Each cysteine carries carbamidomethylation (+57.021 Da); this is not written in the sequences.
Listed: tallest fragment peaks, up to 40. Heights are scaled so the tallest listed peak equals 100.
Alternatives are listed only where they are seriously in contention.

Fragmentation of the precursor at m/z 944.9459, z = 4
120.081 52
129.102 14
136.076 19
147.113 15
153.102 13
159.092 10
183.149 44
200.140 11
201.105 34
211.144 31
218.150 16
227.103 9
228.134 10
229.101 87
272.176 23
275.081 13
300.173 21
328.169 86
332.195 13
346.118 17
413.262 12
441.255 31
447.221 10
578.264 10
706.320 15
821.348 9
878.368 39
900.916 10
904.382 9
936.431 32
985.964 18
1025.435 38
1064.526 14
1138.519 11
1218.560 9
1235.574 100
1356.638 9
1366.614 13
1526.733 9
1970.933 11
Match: AFITHGGSHGVYEGICNAVPMVLMPLFGDQMDNAK (99%)
PTMs: only the fixed ones; Elemental formula: C166H254N44O49S4; Calculated monoisotopic mass: 3775.7619 Da; Intensity explained: 88%; Backbone bonds with an ion: 18 of 34; Protein: glucuronosyltransferase (UGT1A1, A0A8V0Y9N8); Location: 744-778; Stretches of unproven order: A1-I3, T4-V11, Y12-E13, G14-I15, C16-N17, P20-L23, D32-N33
Marked peaks:
* 147.113 = y1 +K
* 218.150 = y2 +A
* 447.221 = y4 +DN
* 578.264 = y5 +M
* 706.320 = y6 +Q
* 821.348 = y7 +D
* 878.368 = y8 +G
* 1025.435 = y9 +F
* 1138.519 = y10 +L
* 1235.574 = y11 +P
* 1366.614 = y12 +M
* 332.195 = b3 +AFI
* 1064.526 = b11
* 1356.638 = b13 +YE
* 1526.733 = b15 +GI
* 900.916 = b17(2+) +CN
* 936.431 = b18(2+) +A
* 1970.933 = b19 +V
* 985.964 = b19(2+)
* 129.102 = y1-H2O
* 200.140 = y2-H2O
* 201.105 = b2-H2O
* 183.149 = PL-CO internal
* 211.144 = PL internal
* 229.101 = PM internal
* 275.081 = CN internal
* 328.169 = VPM internal
* 346.118 = CNA internal
* 441.255 = PMVL internal
* 120.081 = Imm-F
* 136.076 = Imm-Y

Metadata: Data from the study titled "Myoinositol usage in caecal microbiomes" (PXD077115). Organism of origin: Gallus gallus. The digest was prepared with trypsin. Acquisition: HCD on Q Exactive HF.